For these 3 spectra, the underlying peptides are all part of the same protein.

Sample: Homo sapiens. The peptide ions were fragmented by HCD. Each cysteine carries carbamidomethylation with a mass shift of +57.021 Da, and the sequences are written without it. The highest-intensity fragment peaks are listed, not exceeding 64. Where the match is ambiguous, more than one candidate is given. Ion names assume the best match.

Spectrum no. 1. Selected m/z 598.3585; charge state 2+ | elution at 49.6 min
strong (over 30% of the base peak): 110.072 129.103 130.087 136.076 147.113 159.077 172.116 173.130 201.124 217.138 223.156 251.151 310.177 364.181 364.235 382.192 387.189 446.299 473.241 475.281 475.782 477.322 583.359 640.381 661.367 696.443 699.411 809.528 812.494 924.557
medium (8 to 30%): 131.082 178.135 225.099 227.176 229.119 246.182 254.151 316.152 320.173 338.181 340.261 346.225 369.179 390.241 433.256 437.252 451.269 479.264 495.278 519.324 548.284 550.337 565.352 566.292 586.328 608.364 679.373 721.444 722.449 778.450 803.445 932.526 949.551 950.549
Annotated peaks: 110.07 -> Imm-H, 129.10 -> y1-H2O, 130.09 -> y1-NH3, 131.08 -> a2, 147.11 -> y1, 159.08 -> b2, 246.18 -> y2, 254.15 -> b3-H2O, 316.15 -> internal SID, 320.17 -> internal LHS-H2O, 338.18 -> internal LHS, 364.24 -> internal ILH, 369.18 -> b4-H2O, 387.19 -> b4, 437.25 -> internal HSIV, 446.30 -> y4, 451.27 -> internal ILHS, 479.26 -> internal DILH, 519.32 -> y9++, 565.35 -> y5-H2O, 583.36 -> y5, 696.44 -> y6, 809.53 -> y7, 924.56 -> y8, 932.53 -> b9-H2O
What it could be:
  ASIDILHSIVK (near certain, 99%)
Probably mixed in: MIHILLYYK (2+, m/z 597.34): 310.18 -> y2, 382.19 -> b3, 473.24 -> y3, 495.28 -> b4, 586.33 -> y4, 608.36 -> b5, 699.41 -> y5, 721.44 -> b6, 812.49 -> y6, 949.55 -> y7

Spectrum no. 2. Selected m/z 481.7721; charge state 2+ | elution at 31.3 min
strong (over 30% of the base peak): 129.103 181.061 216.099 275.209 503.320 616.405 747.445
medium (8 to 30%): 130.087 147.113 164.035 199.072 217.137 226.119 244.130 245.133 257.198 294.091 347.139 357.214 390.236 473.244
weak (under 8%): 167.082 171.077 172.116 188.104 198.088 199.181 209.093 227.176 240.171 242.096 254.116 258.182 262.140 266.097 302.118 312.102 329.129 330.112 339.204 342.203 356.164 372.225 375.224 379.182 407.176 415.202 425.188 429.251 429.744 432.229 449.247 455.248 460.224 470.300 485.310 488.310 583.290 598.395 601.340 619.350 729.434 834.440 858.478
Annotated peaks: 129.10 -> y1-H2O, 130.09 -> y1-NH3, 147.11 -> y1, 188.10 -> a2, 198.09 -> b2-H2O, 199.07 -> b2-NH3, 199.18 -> internal IL-CO, 216.10 -> b2, 217.14 -> internal MI-CO, 227.18 -> internal IL, 244.13 -> internal DK, 245.13 -> internal MI, 257.20 -> y2-H2O, 258.18 -> y2-NH3, 275.21 -> y2, 329.13 -> b3-H2O, 330.11 -> b3-NH3, 342.20 -> internal ILD, 347.14 -> b3, 357.21 -> internal LDK, 372.23 -> y3-H2O, 390.24 -> y3, 429.25 -> y7-H2O++, 429.74 -> y7-NH3++, 432.23 -> a4, 460.22 -> b4, 470.30 -> internal ILDK, 473.24 -> internal MILD, 485.31 -> y4-H2O, 503.32 -> y4, 598.40 -> y5-H2O, 616.41 -> y5, 729.43 -> y6-H2O, 747.45 -> y6, 858.48 -> y7-NH3
What it could be:
  SQMILDKK (near certain, 99%)

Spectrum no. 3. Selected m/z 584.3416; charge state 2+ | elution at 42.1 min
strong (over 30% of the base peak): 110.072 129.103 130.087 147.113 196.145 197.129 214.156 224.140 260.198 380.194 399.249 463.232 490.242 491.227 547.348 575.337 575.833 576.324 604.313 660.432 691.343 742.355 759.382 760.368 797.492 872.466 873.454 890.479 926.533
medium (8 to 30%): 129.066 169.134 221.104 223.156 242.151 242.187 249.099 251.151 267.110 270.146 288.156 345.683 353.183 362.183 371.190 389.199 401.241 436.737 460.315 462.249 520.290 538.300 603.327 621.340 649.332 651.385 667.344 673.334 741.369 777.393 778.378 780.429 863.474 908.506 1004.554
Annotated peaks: 110.07 -> Imm-H, 129.10 -> y1-H2O, 130.09 -> y1-NH3, 147.11 -> y1, 214.16 -> a2, 223.16 -> internal HI-CO, 224.14 -> b2-H2O, 242.15 -> b2, 242.19 -> y2-H2O, 249.10 -> internal EH-H2O, 251.15 -> internal HI, 260.20 -> y2, 267.11 -> internal EH, 270.15 -> internal ISS-H2O, 288.16 -> internal ISS, 345.68 -> b6-H2O++, 353.18 -> b3-H2O, 362.18 -> internal IEH-H2O, 380.19 -> internal IEH, 389.20 -> b7-H2O++, 399.25 -> y7++, 401.24 -> internal ISSL, 460.32 -> y4, 490.24 -> b4-H2O, 491.23 -> b4-NH3, 547.35 -> y5, 575.34 -> parent-H2O++, 575.83 -> parent-NH3++, 603.33 -> b5-H2O, 604.31 -> b5-NH3, 621.34 -> b5, 660.43 -> y6, 691.34 -> b6-NH3, 777.39 -> b7-H2O, 778.38 -> b7-NH3, 797.49 -> y7, 890.48 -> b8-H2O, 926.53 -> y8, 1004.55 -> b9-NH3
What it could be:
  QIEHISSLIK (near certain, 99%)

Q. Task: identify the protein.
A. 26S proteasome non-ATPase regulatory subunit 11 (PSMD11, O00231).

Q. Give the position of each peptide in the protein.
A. ASIDILHSIVK (22-32), QIEHISSLIK (346-355), SQMILDKK (366-373).

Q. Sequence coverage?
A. 29 of 422 residues; coverage 7%.